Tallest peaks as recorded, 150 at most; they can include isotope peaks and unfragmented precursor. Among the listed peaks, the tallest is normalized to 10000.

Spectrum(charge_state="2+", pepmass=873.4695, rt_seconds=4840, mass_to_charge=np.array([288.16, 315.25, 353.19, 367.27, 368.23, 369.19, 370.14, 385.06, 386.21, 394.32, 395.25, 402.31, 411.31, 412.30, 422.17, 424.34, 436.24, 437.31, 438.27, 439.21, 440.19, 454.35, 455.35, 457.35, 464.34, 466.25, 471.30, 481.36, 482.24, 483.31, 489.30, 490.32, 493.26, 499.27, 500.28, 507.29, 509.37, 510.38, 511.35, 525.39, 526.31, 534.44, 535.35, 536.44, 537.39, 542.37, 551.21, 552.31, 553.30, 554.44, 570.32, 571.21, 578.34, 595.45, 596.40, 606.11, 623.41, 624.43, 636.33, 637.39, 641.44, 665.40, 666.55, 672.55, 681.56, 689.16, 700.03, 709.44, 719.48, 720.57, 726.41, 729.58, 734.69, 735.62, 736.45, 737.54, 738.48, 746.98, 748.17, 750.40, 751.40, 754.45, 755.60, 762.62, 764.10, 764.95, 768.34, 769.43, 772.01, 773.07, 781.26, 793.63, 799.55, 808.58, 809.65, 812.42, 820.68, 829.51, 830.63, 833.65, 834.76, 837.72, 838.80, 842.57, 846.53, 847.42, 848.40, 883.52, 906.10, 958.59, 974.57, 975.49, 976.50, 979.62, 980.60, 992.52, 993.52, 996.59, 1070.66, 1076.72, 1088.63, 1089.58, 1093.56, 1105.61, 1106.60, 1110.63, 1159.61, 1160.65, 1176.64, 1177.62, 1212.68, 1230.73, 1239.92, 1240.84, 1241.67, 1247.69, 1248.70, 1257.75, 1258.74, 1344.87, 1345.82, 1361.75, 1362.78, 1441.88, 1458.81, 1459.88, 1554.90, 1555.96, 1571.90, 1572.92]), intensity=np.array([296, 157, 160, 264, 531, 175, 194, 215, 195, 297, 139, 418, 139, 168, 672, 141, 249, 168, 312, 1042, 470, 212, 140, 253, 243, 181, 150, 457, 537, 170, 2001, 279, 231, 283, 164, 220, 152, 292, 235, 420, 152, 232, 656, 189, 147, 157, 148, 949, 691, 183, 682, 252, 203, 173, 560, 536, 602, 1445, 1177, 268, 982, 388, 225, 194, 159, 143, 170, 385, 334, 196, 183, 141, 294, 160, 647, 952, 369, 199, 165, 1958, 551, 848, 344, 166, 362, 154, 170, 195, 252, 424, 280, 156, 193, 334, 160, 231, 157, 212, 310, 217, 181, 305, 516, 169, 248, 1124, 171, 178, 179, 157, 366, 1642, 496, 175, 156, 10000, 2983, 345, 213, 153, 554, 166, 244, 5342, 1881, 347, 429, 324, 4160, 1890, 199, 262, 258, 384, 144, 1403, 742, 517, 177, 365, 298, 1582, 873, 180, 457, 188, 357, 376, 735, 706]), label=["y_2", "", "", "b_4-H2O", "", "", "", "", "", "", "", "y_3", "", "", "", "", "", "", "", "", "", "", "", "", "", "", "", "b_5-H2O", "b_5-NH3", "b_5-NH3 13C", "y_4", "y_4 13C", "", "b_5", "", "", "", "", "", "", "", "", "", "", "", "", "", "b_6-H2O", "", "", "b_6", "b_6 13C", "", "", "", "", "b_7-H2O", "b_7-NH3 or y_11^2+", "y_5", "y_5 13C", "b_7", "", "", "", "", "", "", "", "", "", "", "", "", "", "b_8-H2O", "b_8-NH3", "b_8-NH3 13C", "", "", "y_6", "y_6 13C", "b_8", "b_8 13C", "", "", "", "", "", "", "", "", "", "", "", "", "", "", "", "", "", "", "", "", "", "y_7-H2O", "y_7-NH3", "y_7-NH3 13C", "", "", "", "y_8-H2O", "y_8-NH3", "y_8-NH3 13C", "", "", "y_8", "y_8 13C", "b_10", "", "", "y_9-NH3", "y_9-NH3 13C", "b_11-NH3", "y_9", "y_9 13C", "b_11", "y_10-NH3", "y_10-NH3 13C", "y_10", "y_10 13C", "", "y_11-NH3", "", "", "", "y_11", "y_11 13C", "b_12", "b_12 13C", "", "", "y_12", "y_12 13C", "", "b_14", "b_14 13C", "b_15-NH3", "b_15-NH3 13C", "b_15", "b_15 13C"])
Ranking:
- IASLNAAIQNNFSNIR (prob. 0.99)
Modified residues: none
Theoretical neutral mass: 1744.9220 Da
Error: +1.4 ppm
Share of listed intensity explained: 71%
Bond coverage: 11 of 15
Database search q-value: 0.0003
Source protein: Protein translocase subunit SecF (secD, Q601R2)
Position in protein: 638-653
Neutral mass: 1744.924 Da
Order not fixed by the main ion series: I1-L4, Q9-N10

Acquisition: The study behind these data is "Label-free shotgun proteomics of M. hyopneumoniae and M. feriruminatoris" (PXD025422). The study's record names Mesomycoplasma hyopneumoniae 232 and Mycoplasma feriruminatoris. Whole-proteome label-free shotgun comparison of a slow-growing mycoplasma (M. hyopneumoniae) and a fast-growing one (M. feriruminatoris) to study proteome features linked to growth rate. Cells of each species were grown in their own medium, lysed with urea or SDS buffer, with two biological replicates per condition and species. Experimental condition: strain: 232; material: cells; medium: Hayflick medium without glucose with 0.5% sodium pyruvate; time: 48 h growth. For digestion, trypsin was used. Mass spectrometer: LTQ Orbitrap Velos. Fragmentation method: CID. Fragments were measured at unit resolution, so match them within 0.5 m/z.